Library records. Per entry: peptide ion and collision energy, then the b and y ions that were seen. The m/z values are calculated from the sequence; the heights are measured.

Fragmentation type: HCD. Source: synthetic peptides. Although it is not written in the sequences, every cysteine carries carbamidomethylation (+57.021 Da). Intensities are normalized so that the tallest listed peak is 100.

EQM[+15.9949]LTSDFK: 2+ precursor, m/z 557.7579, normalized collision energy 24
147.113 = 9 (y1)
258.108 = 14 (b2)
294.181 = 38 (y2)
405.144 = 5 (b3)
409.208 = 11 (y3)
429.207 = 28 (y7(2+))
493.237 = 5 (y8(2+))
496.240 = 56 (y4)
518.228 = 2 (b4)
597.288 = 100 (y5)
619.276 = 1 (b5)
710.372 = 50 (y6)
821.335 = 2 (b7)
857.407 = 41 (y7)
968.403 = 1 (b8)

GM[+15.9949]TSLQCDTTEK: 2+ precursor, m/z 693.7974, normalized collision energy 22
147.113 = 15 (y1)
205.064 = 70 (b2)
276.155 = 12 (y2)
306.112 = 49 (b3)
377.203 = 17 (y3)
393.144 = 19 (b4)
478.251 = 19 (y4)
497.729 = 4 (y8(2+))
506.228 = 23 (b5)
541.245 = 1 (y9(2+))
591.769 = 57 (y10(2+))
593.278 = 21 (y5)
634.286 = 20 (b6)
665.287 = 9 (y11(2+))
753.308 = 75 (y6)
794.317 = 6 (b7)
881.367 = 100 (y7)
909.344 = 8 (b8)
994.451 = 60 (y8)
1010.392 = 5 (b9)
1081.483 = 72 (y9)
1111.439 = 4 (b10)
1182.531 = 93 (y10)
1240.482 = 9 (b11)

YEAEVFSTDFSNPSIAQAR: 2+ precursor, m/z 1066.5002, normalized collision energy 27
175.119 = 10 (y1)
246.156 = 18 (y2)
293.113 = 49 (b2)
364.150 = 41 (b3)
374.215 = 19 (y3)
445.252 = 56 (y4)
493.193 = 53 (b4)
558.336 = 9 (y5)
592.261 = 35 (b5)
645.368 = 6 (y6)
739.330 = 16 (b6)
742.421 = 100 (y7)
826.362 = 6 (b7)
856.464 = 31 (y8)
927.409 = 3 (b8)
943.496 = 44 (y9)
1042.436 = 4 (b9)
1090.564 = 35 (y10)
1189.505 = 2 (b10)
1205.591 = 42 (y11)
1306.639 = 36 (y12)
1390.580 = 3 (b12)
1393.671 = 80 (y13)
1540.739 = 70 (y14)
1639.807 = 12 (y15)

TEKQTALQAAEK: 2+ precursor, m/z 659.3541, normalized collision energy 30
147.113 = 8 (y1)
231.098 = 4 (b2)
276.155 = 3 (y2)
347.193 = 2 (y3)
359.193 = 3 (b3)
418.230 = 5 (y4)
450.743 = 1 (b8(2+))
486.261 = 1 (b9(2+))
487.251 = 8 (b4)
544.309 = 26 (y10(2+))
546.288 = 3 (y5)
588.299 = 1 (b5)
608.830 = 2 (y11(2+))
659.336 = 100 (b6)
730.409 = 7 (y7)
831.457 = 16 (y8)
959.516 = 15 (y9)
1087.611 = 4 (y10)

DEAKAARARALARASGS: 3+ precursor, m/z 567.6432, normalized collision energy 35
106.050 = 25 (y1)
163.071 = 18 (y2)
245.077 = 100 (b2)
250.103 = 5 (y3)
316.114 = 11 (b3)
321.140 = 1 (y4)
371.696 = 2 (b7(2+))
444.209 = 2 (b4)
444.754 = 7 (y9(2+))
477.242 = 4 (y5)
480.273 = 36 (y10(2+))
485.265 = 42 (b9(2+))
515.246 = 6 (b5)
520.783 = 7 (b10(2+))
548.279 = 19 (y6)
558.323 = 11 (y11(2+))
577.325 = 15 (b11(2+))
593.842 = 20 (y12(2+))
612.844 = 5 (b12(2+))
629.360 = 63 (y13(2+))
661.363 = 14 (y7)
693.408 = 29 (y14(2+))
728.926 = 28 (y15(2+))
732.400 = 30 (y8)
742.384 = 5 (b7)

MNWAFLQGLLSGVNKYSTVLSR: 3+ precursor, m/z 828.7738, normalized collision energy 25
175.119 = 12 (y1)
246.091 = 41 (b2)
432.170 = 23 (b3)
503.207 = 12 (b4)
612.341 = 4 (y11(2+))
650.276 = 4 (b5)
655.857 = 12 (y12(2+))
662.383 = 6 (y6)
712.399 = 9 (y13(2+))
768.941 = 7 (y14(2+))
797.452 = 50 (y15(2+))
825.446 = 10 (y7)
861.481 = 36 (y16(2+))
918.023 = 56 (y17(2+))
953.541 = 9 (y8)
991.557 = 100 (y18(2+))
1027.076 = 63 (y19(2+))
1061.524 = 3 (b9)
1112.085 = 6 (b20(2+))
1120.115 = 43 (y20(2+))
1177.137 = 6 (y21(2+))
1223.674 = 6 (y11)
1310.706 = 8 (y12)
1423.790 = 4 (y13)

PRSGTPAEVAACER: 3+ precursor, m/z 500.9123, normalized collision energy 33
175.119 = 9 (y1)
232.600 = 1 (y3(2+))
250.135 = 1 (b5(2+))
254.161 = 2 (b2)
268.118 = 1 (y4(2+))
298.661 = 30 (b6(2+))
303.637 = 3 (y5(2+))
304.162 = 4 (y2)
334.180 = 13 (b7(2+))
341.193 = 1 (b3)
353.171 = 2 (y6(2+))
398.215 = 1 (b4)
398.701 = 28 (b8(2+))
448.235 = 6 (b9(2+))
464.192 = 23 (y3)
483.754 = 1 (b10(2+))
499.262 = 29 (b5)
501.737 = 1 (y9(2+))
535.229 = 59 (y4)
596.315 = 1 (b6)
606.266 = 100 (y5)
667.352 = 34 (b7)
702.338 = 1 (y13(2+))
705.335 = 32 (y6)
796.395 = 75 (b8)
834.377 = 15 (y7)
895.463 = 4 (b9)
905.415 = 3 (y8)
966.500 = 1 (b10)
1037.537 = 1 (b11)

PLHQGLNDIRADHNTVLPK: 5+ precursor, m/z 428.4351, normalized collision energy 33
147.113 = 29 (y1)
174.605 = 3 (b3(2+))
211.144 = 10 (b2)
238.634 = 4 (b4(2+))
244.166 = 100 (y2)
267.145 = 6 (b5(2+))
323.687 = 3 (b6(2+))
348.203 = 13 (b3)
357.250 = 14 (y3)
380.709 = 7 (b7(2+))
382.212 = 6 (b10(3+))
421.910 = 16 (y11(3+))
438.222 = 22 (b8(2+))
444.234 = 8 (b12(3+))
456.318 = 4 (y4)
476.262 = 4 (b4)
489.920 = 8 (b13(3+))
498.267 = 4 (y13(3+))
527.934 = 7 (b14(3+))
533.283 = 8 (b5)
557.366 = 5 (y5)
561.617 = 7 (b15(3+))
665.847 = 11 (b12(2+))
671.409 = 3 (y6)
734.376 = 5 (b13(2+))
760.410 = 4 (b7)
875.437 = 2 (b8)

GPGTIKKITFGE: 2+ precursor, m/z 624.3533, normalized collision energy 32
148.060 = 100 (y1)
155.081 = 55 (b2)
205.082 = 86 (y2)
212.103 = 33 (b3)
313.151 = 47 (b4)
352.150 = 45 (y3)
426.235 = 34 (b5)
522.316 = 62 (b10(2+))
547.316 = 39 (y10(2+))
595.843 = 65 (y11(2+))
682.425 = 39 (b7)
694.377 = 82 (y6)
795.509 = 55 (b8)
822.472 = 94 (y7)
896.556 = 86 (b9)
935.556 = 74 (y8)
1036.604 = 58 (y9)
1093.625 = 37 (y10)

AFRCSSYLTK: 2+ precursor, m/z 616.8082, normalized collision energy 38
147.113 = 55 (y1)
219.113 = 5 (b2)
248.160 = 60 (y2)
355.158 = 2 (b6(2+))
361.245 = 7 (y3)
375.214 = 11 (b3)
535.245 = 5 (b4)
543.755 = 2 (b9(2+))
622.277 = 7 (b5)
709.309 = 52 (b6)
858.403 = 5 (y7)
872.372 = 100 (b7)
985.456 = 35 (b8)
1086.504 = 8 (b9)

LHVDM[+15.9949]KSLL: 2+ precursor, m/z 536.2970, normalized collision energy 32
132.102 = 4 (y1)
245.186 = 10 (y2)
251.150 = 100 (b2)
332.218 = 1 (y3)
350.219 = 21 (b3)
361.691 = 1 (y6(2+))
370.692 = 4 (b6(2+))
411.225 = 1 (y7(2+))
414.208 = 21 (b7(2+))
460.313 = 7 (y4)
465.246 = 10 (b4)
470.750 = 11 (b8(2+))
479.755 = 46 (y8(2+))
607.348 = 8 (y5)
612.281 = 6 (b5)
722.375 = 10 (y6)
740.376 = 6 (b6)
821.444 = 17 (y7)
827.408 = 4 (b7)
940.492 = 1 (b8)
958.503 = 2 (y8)